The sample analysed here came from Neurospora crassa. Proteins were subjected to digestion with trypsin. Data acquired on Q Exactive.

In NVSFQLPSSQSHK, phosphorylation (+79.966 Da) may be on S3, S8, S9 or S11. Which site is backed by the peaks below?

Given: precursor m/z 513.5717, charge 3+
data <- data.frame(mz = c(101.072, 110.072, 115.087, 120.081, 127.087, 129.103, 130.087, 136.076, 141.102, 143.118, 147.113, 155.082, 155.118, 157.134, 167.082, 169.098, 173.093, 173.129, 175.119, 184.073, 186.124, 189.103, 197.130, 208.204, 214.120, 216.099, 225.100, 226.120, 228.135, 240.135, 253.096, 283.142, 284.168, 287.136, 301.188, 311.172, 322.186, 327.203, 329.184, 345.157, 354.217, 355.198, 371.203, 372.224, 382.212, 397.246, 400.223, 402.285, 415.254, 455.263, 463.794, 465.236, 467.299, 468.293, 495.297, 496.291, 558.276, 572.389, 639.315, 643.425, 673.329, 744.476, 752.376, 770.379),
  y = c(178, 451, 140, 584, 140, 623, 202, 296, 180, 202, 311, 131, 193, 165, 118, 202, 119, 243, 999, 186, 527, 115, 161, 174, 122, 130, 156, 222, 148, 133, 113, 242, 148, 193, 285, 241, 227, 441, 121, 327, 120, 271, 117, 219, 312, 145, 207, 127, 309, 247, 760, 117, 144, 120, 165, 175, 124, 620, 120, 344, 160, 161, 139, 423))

Localized to S3: NVS(ph)FQLPSSQSHK. The observation of y6+ at 673.329 and y7+ at 770.379 is consistent with S3 and inconsistent with S8. What is seen for y6+ at 673.329 and y7+ at 770.379 fits S3 and does not fit S9. y3+ at 371.203, y6+ at 673.329 and y7+ at 770.379 will fit S3 but will not fit S11.

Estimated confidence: firm, 99%
What each peak is: y1+ (147.11) | y2+ (284.17) | y3+ (371.20) | y6+ (673.33) | y7+ (770.38) | b2+ (214.12) | y1-H2O+ (129.10) | y1-NH3+ (130.09) | y7-H2O+ (752.38) | b3-H3PO4+ (283.14) | b5-H3PO4+ (558.28) | a2+ (186.12) | Q immonium (101.07) | H immonium (110.07) | F immonium (120.08)